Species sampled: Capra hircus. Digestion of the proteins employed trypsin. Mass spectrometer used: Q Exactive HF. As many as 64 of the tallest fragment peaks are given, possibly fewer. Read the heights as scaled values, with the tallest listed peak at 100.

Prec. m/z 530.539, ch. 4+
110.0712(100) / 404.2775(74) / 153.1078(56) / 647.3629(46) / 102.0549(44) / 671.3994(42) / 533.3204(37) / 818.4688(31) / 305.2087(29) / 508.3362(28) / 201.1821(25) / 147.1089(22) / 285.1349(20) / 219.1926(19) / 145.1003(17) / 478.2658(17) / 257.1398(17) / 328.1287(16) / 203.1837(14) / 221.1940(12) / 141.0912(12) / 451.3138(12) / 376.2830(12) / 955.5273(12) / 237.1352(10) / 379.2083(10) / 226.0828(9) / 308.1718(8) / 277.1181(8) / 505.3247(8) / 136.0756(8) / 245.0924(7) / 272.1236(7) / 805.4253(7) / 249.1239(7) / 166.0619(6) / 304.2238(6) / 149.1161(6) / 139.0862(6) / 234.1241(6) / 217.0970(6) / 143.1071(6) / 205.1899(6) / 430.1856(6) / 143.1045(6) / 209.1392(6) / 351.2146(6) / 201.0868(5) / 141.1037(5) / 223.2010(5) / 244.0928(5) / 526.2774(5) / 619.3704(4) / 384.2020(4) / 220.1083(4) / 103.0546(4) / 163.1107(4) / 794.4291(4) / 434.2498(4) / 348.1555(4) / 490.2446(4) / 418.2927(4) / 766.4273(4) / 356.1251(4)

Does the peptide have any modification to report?
Affirmative: an iTRAQ 8-plex tag on the N-terminus and an iTRAQ 8-plex tag on K13.

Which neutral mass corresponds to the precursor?
Multiplying (m/z − 1.00728) by 4 gives a neutral mass of 2118.127 Da.

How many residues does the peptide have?
It contains 13 residues.

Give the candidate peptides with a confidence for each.
#1 (itraq8)-VENFEAAVHFYGK(itraq8) (prob. 99%)

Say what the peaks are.
y1+ = 451.3138; y2+ = 508.3362; y3+ = 671.3994; y4+ = 818.4688; y5+ = 955.5273; y5++ = 478.2658; b1+ = 404.2775; b2+ = 533.3204; b3+ = 647.3629; b4+ = 794.4291; a1+ = 376.2830; a2+ = 505.3247; a3+ = 619.3704; prec-NH3++++ = 526.2774; internal-EA = 201.0868; internal-VH-CO = 209.1392; internal-EN-H2O = 226.0828; internal-VH = 237.1352; internal-EN = 244.0928; internal-FE-CO = 249.1239; internal-HF-CO = 257.1398; internal-EAA = 272.1236; internal-FE = 277.1181; internal-HF = 285.1349; internal-AVH = 308.1718; internal-FEA = 348.1555; internal-AAVH = 379.2083; internal-VHF = 384.2020; E immonium = 102.0549; H immonium = 110.0712; Y immonium = 136.0756; intact tag = 305.2087

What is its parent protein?
SGTA homodimerisation domain-containing protein (A0A8C2SH85), residues 212 to 224 (shared; other genes: 2).

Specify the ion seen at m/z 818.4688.
The peak at m/z 818.4688 is y4+: the last 4 residues (FYGK), charge 1+.

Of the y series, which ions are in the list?
y1, y2, y3, y4 and y5.